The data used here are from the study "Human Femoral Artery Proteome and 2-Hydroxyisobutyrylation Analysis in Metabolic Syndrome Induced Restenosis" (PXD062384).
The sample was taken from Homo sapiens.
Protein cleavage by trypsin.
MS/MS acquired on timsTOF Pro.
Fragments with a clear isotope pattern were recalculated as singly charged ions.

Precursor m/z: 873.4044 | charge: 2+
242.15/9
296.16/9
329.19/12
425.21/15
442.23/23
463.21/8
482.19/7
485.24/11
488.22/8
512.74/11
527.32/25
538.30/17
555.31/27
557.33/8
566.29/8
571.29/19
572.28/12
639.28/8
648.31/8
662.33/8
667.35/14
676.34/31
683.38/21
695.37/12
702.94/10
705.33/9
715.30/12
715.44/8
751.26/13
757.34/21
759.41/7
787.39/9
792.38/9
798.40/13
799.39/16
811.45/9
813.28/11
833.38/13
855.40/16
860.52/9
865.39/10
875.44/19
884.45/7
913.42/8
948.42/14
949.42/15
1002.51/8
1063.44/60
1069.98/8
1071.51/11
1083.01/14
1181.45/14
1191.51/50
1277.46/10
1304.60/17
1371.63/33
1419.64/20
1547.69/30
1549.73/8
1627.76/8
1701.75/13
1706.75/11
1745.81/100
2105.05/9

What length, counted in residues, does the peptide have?
14 amino acid residues.

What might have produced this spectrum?
VVENLQDDFDFNYK
Probability: 0.99

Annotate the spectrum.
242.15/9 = n/a
296.16/9 = n/a
329.19/12 = n/a
425.21/15 = b4-NH3
442.23/23 = b4
463.21/8 = n/a
482.19/7 = n/a
485.24/11 = int ENLQ
488.22/8 = n/a
512.74/11 = n/a
527.32/25 = n/a
538.30/17 = b5-NH3
555.31/27 = b5
557.33/8 = n/a
566.29/8 = n/a
571.29/19 = y4
572.28/12 = n/a
639.28/8 = n/a
648.31/8 = n/a
662.33/8 = n/a
667.35/14 = n/a
676.34/31 = n/a
683.38/21 = b6
695.37/12 = n/a
702.94/10 = n/a
705.33/9 = n/a
715.30/12 = n/a
715.44/8 = n/a
751.26/13 = n/a
757.34/21 = n/a
759.41/7 = n/a
787.39/9 = n/a
792.38/9 = n/a
798.40/13 = b7
799.39/16 = n/a
811.45/9 = n/a
813.28/11 = n/a
833.38/13 = y6
855.40/16 = n/a
860.52/9 = n/a
865.39/10 = n/a
875.44/19 = n/a
884.45/7 = n/a
913.42/8 = b8
948.42/14 = y7
949.42/15 = y7 M+1
1002.51/8 = n/a
1063.44/60 = y8
1069.98/8 = n/a
1071.51/11 = n/a
1083.01/14 = n/a
1181.45/14 = n/a
1191.51/50 = y9
1277.46/10 = n/a
1304.60/17 = y10
1371.63/33 = n/a
1419.64/20 = n/a
1547.69/30 = y12
1549.73/8 = n/a
1627.76/8 = n/a
1701.75/13 = n/a
1706.75/11 = n/a
1745.81/100 = precursor
2105.05/9 = n/a

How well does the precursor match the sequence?
The calculated m/z is 873.4045, so the error is -0.1 ppm.

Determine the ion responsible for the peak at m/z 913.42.
Assignment for m/z 913.42: b8, i.e. the first 8 residues (VVENLQDD), charge 1+.

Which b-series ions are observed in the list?
b4, b5, b6, b7 and b8.

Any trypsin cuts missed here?
No missed sites.